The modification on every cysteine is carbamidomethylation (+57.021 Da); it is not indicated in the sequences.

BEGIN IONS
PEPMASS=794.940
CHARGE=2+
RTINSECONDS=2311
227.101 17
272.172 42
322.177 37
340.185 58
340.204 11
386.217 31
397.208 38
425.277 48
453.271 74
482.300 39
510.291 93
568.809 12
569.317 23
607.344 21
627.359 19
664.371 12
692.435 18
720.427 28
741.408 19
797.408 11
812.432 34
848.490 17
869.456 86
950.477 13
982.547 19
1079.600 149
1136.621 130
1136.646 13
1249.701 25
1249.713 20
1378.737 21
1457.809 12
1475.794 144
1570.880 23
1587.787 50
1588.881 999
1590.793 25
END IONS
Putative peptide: LPELGPIGANGLANPR
Confidence: 99%
Backbone bonds with an ion: 12 of 15; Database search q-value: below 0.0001; Protein match: Homogentisate 1,2-dioxygenase (hmgA, B8H072); Location: 203-218; Organism: Caulobacter vibrioides; Residues the ladder does not order: G11-A13, P15-R16
Fragment ions: p = 1588.881; y11 = 1079.600; y15 = 1475.794; y12 = 1136.621; b5 = 510.291; y9 = 869.456; b4 = 453.271; b3 = 340.185; a4 = 425.277; y2 = 272.172; a5 = 482.300; int. PELG = 397.208; b3-H2O = 322.177; y8 = 812.432; y3 = 386.217; b7 = 720.427; y13 = 1249.701; y14 = 1378.737; b6 = 607.344; y10 = 982.547; y7 = 741.408; y6 = 627.359; a7 = 692.435; int. PE = 227.101; b9 = 848.490; y15-H2O = 1457.809; y12 2+ = 568.809

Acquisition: In terms of species, the sample is from Caulobacter vibrioides NA1000. Conditions of this sample: strain: NA1000; material: whole cells. enzyme=trypsin. Source instrument: timsTOF Pro.